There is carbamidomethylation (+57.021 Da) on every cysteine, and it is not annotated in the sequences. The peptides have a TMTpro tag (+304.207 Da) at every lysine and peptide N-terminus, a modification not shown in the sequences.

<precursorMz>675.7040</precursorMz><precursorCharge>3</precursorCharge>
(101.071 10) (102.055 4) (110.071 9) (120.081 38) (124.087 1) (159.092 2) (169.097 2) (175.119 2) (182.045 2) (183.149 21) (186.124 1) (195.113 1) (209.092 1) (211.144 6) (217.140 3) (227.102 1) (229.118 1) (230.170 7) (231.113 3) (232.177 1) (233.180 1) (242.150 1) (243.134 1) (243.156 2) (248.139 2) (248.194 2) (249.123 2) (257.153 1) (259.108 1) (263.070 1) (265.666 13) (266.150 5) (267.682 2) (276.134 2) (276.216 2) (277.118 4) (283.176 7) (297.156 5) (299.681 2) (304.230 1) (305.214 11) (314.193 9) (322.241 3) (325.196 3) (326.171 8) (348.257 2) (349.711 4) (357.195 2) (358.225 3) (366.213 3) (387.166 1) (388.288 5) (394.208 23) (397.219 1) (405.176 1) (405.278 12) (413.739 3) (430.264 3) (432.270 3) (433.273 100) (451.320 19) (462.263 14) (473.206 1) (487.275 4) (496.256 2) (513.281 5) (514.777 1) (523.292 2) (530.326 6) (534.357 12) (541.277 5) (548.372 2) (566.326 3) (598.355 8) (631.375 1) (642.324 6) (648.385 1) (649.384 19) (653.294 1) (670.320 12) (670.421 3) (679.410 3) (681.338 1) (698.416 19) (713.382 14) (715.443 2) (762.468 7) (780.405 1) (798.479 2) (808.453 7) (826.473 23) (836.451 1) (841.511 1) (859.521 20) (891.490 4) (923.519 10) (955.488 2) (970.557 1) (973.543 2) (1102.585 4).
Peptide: QPPAQFEPLDM[Oxidation]K [firm, 99%]
PTMs: oxidation on M11; Molecular formula: C79[13C]14H147N17[15N]4O26S; Precursor mass error: +0.2 ppm; Matched intensity: 77%; Protein: DNA replication licensing factor MCM7 (Mcm7, Q61881); Species: Mus musculus
Peak identities: 101.071 -> imm(Q), 102.055 -> imm(E), 120.081 -> imm(F), 169.097 -> int. PA, 183.149 -> int. PL-CO, 195.113 -> int. PP, 209.092 -> int. EP-H2O, 211.144 -> int. PL, 227.102 -> int. EP, 229.118 -> int. LD, 248.139 -> int. QF-CO, 249.123 -> int. FE-CO, 259.108 -> int. FE-H2O, 263.070 -> int. DM[Oxidation], 266.150 -> int. PPA, 267.682 -> y2-CH4SO²⁺, 276.134 -> int. QF, 277.118 -> int. FE, 297.156 -> int. PAQ, 299.681 -> y2²⁺, 305.214 -> cleaved tag, 325.196 -> y3-CH4SO²⁺, 326.171 -> int. PLD, 357.195 -> y3²⁺, 387.166 -> int. QFE-H2O, 394.208 -> int. PPAQ, 405.176 -> int. QFE, 405.278 -> a1, 413.739 -> y4²⁺, 430.264 -> y5-CH4SO²⁺, 433.273 -> b1, 451.320 -> y1, 462.263 -> y5²⁺, 473.206 -> int. PLDM[Oxidation], 530.326 -> b2, 534.357 -> y2-CH4SO, 541.277 -> int. PPAQF, 598.355 -> y2, 649.384 -> y3-CH4SO, 670.320 -> int. PPAQFE, 670.421 -> a4, 698.416 -> b4, 713.382 -> y3, 762.468 -> y4-CH4SO, 798.479 -> a5, 808.453 -> y4-H2O, 826.473 -> b5, 859.521 -> y5-CH4SO, 923.519 -> y5, 973.543 -> b6, 1102.585 -> b7

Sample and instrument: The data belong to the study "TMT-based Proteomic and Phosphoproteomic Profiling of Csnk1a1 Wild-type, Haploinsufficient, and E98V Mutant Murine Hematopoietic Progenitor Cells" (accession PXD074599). The sample originates from Mus musculus. The study profiles the proteome and phosphoproteome of murine hematopoietic progenitor cells carrying different Csnk1a1 genotypes: wild type, heterozygous floxed, Cre-excised haploinsufficient (modelling del(5q) MDS) and the E98V point mutant. All genotypes were multiplexed with TMTpro 16-plex labelling, and the pooled peptides were high-pH fractionated, with phosphopeptides enriched for the phosphoproteome. SDS lysis, PAC/SP3 Lys-C/trypsin digestion, TMTpro 16-plex labelling and pooling, Ti-IMAC phosphoenrichment, high-pH fractionation (46 proteome or 12 phospho fractions), Evosep One 60 SPD, Orbitrap Exploris 480 positive Top10 DDA with HCD. Sample conditions: material: hematopoietic progenitor cells; extract: total proteome; mixed genotypes: Csnk1a1 wild type, heterozygous floxed, haploinsufficient, E98V mutant; fraction: 28. The digestion used trypsin. The spectra come from Orbitrap Exploris 480, and fragmentation was by HCD.